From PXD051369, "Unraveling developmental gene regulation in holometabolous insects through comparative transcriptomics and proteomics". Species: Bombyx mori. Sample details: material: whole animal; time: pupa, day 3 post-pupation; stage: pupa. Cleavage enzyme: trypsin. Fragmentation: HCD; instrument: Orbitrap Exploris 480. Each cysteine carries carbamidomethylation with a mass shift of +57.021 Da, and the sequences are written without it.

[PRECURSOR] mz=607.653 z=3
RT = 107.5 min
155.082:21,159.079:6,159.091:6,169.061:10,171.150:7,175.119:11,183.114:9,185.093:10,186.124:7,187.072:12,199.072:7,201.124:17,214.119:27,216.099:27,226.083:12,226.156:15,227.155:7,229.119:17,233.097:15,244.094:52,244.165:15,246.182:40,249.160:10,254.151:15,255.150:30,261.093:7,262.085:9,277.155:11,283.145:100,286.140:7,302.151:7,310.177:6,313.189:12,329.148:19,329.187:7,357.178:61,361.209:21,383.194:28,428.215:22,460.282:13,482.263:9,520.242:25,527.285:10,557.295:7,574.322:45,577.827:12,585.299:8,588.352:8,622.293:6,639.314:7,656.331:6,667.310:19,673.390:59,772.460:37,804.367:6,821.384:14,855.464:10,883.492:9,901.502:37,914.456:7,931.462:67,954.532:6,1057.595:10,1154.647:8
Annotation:
y_2 +VK 246.18
y_3 +D 361.21
y_4 +V 460.28
y_5 +N 574.32
y_6 +V 673.39
y_7 +V 772.46
y_8 +E 901.50
y_10 +GV 1057.60
y_11 +P 1154.65
y_11²⁺ 577.83
b_2 +NE 244.09
b_3 +L 357.18
b_4 +Y 520.24
b_5 +F 667.31
b_7 +PG 821.38
y_5-NH3 557.30
y_8-H2O 883.49
b_2-H2O 226.08
b_7-NH3 804.37
a_2 216.10
a_5 639.31
internal PG 155.08
internal VN-CO 186.12
internal VE-CO 201.12
internal VN 214.12
internal VE 229.12
internal LY-CO 249.16
internal PGV 254.15
internal LY 277.16
internal GVE 286.14
internal FPG 302.15
internal VVN 313.19
internal NVD 329.15
internal PGVE 383.19
internal VNVD 428.22
internal PGVEV 482.26
Plausible peptides:
* NELYFPGVEVVNVDVK	0.99
Theoretical neutral mass: 1819.9356 Da
Explained intensity: 64%
Cleavages seen: 13 of 15
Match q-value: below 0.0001
Protein match: Arylphorin subunit alpha (A0A8R2C8Y4)
Position in protein: 433-448
Species: Bombyx mori
Precursor neutral mass: 1819.937 Da